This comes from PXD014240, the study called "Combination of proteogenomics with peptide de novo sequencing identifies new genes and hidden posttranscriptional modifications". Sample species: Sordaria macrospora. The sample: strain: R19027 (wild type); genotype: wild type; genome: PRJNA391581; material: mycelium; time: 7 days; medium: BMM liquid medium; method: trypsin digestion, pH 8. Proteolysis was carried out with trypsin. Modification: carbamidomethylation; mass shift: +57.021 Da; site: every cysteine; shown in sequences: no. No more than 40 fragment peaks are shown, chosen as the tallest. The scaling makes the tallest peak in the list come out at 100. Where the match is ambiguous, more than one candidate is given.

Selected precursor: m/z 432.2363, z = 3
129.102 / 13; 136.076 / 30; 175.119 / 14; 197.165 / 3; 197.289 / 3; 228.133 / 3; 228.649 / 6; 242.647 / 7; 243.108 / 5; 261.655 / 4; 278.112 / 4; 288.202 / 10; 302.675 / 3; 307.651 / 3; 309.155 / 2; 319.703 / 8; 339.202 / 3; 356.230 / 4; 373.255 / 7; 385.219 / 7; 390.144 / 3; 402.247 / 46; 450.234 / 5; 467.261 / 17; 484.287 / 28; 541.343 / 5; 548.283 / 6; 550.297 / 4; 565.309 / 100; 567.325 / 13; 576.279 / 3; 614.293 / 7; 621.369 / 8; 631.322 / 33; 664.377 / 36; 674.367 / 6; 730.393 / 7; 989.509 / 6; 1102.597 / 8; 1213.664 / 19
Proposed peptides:
#1 KINQM(ox)VYNLR (almost certain, 99%)
Chemical formula: C56H95N17O16S | Calculated monoisotopic mass: 1293.6863 Da | Error: +0.6 ppm | Intensity explained: 80% | Cleavages seen: 7 of 9 | Protein match: histidine kinase (SMACR_00616, A0A8S8ZHC5) | Precursor neutral mass: 1293.687 Da
Peak annotations: y4 = 565.309, y3 = 402.247, y5 = 664.377, b5 = 631.322, immonium Y = 136.076, b4 = 484.287, b4-NH3 = 467.261, y1 = 175.119, b5-CH4SO = 567.325, y2 = 288.202, y9-CH4SO = 1102.597, b6 = 730.393, b5-NH3 = 614.293, y3-NH3 = 385.219, b4 2+ = 242.647, y4-NH3 = 548.283, y8-CH4SO = 989.509, internal NQ = 243.108, internal YN = 278.112, b3 = 356.230, b3-NH3 = 339.202, b5-NH3 2+ = 307.651, internal NQM(ox) = 390.144, internal IN = 228.133